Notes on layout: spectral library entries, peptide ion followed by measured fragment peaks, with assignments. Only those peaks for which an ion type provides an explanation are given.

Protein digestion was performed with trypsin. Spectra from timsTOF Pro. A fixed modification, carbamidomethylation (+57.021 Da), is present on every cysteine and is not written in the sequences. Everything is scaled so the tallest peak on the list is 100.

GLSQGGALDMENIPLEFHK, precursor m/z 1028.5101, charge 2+
* {284.174, 1} y2+
* {325.188, 1} int. NIP
* {443.220, 2} b5+
* {483.220, 1} b6-NH3+
* {571.279, 3} b7+
* {624.310, 3} int. PLEFH
* {656.369, 1} a8+
* {673.366, 3} y5+
* {684.375, 4} b8+
* {770.416, 26} y6+
* {799.394, 2} b9+
* {807.406, 1} y14++
* {827.417, 1} y15-NH3++
* {883.491, 1} y7+
* {891.430, 3} y16-NH3++
* {930.449, 1} b10+
* {934.444, 1} y17-H2O++
* {943.455, 2} y17++
* {997.545, 4} y8+
* {1173.515, 1} b12+
* {1257.630, 2} y10+
* {1286.610, 2} b13+
* {1372.661, 2} y11+
* {1373.662, 2} y11+ M+1
* {1485.735, 2} y12+
* {1607.769, 1} b16-H2O+
* {1670.811, 5} y15+
* {2056.015, 100} p+
Reliability: 0.99